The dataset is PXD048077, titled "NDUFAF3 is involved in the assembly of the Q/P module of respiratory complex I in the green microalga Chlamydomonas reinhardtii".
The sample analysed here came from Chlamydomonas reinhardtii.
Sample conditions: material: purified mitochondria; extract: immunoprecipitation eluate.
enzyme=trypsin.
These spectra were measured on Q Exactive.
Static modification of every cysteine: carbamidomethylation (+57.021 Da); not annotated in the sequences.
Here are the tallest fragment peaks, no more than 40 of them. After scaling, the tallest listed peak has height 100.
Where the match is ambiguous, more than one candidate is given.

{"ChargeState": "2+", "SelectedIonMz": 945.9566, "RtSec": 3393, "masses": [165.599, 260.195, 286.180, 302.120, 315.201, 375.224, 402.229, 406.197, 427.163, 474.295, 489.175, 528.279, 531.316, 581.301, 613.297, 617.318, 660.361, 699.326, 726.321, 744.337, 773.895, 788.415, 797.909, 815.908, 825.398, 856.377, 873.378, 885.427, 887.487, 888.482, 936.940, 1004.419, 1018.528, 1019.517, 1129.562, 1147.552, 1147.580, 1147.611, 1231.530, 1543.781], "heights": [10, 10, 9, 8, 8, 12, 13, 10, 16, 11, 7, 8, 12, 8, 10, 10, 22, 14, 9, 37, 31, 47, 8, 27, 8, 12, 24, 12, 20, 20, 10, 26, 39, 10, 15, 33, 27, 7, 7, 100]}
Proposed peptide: EMSPLWEMVQEGVDIK [almost certain]
Chemical formula: C83H131N19O27S2
Precursor mass error: +4.4 ppm
Matched intensity: 65%
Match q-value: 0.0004
Species: Chlamydomonas reinhardtii
Neutral mass: 1889.899 Da
Residues whose order the peaks leave open: E1-M2, P4-W6, I15-K16
Explained peaks:
260.195,y2
375.224,y3
427.163,b4-H2O
474.295,y4
531.316,y5
660.361,y6
726.321,b6-H2O
744.337,b6
788.415,y7
815.908,y14 2+
873.378,b7
887.487,y8
936.940,precursor-H2O 2+
1004.419,b8
1018.528,y9
1129.562,y10-H2O
1147.580,y10
1231.530,b10
1543.781,y13